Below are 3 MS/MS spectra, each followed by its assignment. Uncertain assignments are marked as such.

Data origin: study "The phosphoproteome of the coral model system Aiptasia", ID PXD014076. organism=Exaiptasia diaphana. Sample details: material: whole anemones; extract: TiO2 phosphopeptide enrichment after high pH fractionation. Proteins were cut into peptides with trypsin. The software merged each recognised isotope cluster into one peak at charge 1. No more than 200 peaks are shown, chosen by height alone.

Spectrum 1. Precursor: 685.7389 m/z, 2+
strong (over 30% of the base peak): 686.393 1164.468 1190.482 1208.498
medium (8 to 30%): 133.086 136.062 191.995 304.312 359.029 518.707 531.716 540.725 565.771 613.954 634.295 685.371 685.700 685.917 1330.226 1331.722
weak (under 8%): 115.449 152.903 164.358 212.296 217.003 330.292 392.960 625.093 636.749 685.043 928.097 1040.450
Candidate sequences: none found

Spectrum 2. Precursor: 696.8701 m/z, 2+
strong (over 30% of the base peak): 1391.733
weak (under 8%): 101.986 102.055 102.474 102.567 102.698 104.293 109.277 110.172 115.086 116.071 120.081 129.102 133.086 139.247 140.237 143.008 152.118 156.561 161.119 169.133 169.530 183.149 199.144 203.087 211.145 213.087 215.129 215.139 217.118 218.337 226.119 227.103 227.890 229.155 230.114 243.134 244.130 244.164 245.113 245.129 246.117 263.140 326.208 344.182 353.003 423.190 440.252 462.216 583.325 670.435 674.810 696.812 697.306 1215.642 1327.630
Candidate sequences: unidentified

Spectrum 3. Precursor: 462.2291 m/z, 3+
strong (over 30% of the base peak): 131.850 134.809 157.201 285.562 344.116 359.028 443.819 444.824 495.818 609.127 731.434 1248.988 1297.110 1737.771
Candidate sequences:
- S[Phospho]EKQTKDEVLK, 40%
Fragment ions:
mz,ion
731.434,y(6)